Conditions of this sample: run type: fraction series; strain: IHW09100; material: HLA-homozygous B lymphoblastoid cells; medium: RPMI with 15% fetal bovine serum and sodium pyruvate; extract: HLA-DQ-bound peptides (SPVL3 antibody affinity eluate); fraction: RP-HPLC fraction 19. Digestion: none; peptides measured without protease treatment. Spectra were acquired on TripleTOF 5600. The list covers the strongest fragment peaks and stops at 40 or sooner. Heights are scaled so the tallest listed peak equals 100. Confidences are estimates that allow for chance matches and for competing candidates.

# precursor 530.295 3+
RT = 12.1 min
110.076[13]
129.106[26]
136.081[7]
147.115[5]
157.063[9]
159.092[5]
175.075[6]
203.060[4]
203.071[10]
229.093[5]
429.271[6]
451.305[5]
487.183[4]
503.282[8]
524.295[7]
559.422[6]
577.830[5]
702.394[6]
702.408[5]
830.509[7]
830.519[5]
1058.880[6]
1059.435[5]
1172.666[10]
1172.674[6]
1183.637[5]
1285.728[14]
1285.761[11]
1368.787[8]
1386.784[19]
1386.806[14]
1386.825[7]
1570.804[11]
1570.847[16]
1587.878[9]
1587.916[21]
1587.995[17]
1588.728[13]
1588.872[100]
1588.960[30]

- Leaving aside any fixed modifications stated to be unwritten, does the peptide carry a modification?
  No, nothing to report.

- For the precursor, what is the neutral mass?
  1587.863 Da, i.e. (m/z − 1.00728) × 3.

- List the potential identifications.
  * SDTIENVKAKIQDK | high

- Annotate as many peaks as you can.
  {"1588.872": "precursor", "129.106": "y1-H2O", "1386.806": "y12", "1285.761": "y11", "203.071": "b2", "1172.666": "y10", "503.282": "y4", "1368.787": "y12-H2O", "830.509": "y7", "524.295": "precursor-H2O 3+", "175.075": "a2", "147.115": "y1", "577.830": "y10-H2O 2+", "702.408": "y6"}

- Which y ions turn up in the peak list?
  y1, y4, y6, y7, y10, y11 and y12.